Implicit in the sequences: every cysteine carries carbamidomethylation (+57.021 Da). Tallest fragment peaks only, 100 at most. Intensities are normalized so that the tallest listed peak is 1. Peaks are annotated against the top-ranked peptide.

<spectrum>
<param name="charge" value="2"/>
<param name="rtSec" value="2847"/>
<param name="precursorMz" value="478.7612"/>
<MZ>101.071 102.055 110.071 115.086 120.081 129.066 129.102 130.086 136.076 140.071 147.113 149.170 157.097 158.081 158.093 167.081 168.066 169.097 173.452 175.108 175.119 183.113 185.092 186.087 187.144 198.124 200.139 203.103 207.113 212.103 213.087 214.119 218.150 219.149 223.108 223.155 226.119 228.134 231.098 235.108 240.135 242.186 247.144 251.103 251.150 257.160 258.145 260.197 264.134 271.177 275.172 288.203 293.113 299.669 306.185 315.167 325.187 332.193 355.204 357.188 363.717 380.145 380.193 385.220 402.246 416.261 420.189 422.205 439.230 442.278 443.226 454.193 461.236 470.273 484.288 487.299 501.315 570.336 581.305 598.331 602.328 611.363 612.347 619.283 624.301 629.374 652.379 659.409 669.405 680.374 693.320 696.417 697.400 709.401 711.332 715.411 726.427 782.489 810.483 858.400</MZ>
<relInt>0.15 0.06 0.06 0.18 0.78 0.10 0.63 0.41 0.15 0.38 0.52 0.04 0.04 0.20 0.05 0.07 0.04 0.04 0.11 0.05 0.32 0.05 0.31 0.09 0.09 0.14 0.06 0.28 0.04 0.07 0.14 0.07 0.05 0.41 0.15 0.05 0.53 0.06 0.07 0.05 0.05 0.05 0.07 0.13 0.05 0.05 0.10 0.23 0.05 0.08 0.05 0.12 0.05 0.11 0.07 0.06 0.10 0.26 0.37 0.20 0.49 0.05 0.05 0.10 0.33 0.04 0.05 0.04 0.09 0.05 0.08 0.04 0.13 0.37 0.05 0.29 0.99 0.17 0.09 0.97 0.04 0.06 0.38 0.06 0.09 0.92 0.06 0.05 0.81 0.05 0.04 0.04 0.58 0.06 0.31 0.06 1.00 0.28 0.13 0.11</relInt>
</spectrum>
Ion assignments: 175.119 [y1], 288.203 [y2], 402.246 [y3], 501.315 [y4], 629.374 [y5], 726.427 [y6], 363.717 [y6++], 231.098 [b2], 158.093 [y1-NH3], 271.177 [y2-NH3], 385.220 [y3-NH3], 484.288 [y4-NH3], 612.347 [y5-NH3], 709.401 [y6-NH3], 355.204 [y6-NH3++], 213.087 [b2-H2O], 102.055 [a1], 203.103 [a2], 325.187 [internal PQV], 439.230 [internal PQVN], 101.071 [immonium Q]
Peptide matches:
1. ETPQVNIR (confidence 0.99)
Mods: none; Molecular formula: C40H69N13O14; Monoisotopic mass: 955.5087 Da; Precursor mass error: -0.9 ppm; Explained intensity: 32%; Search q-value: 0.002; Species: Fusobacterium nucleatum; Neutral mass: 955.508 Da; Residues whose order the peaks leave open: E1-T2

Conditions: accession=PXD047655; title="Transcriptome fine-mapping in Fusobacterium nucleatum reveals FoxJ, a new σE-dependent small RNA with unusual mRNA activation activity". Source organism: Fusobacterium nucleatum subsp. nucleatum ATCC 23726. Conditions of this sample: strain: ATCC 23726; material: cells; genome: NZ_CP028109.1. Protease for the digest: trypsin. Mass spectrometer: Orbitrap Fusion. Fragmentation method: HCD.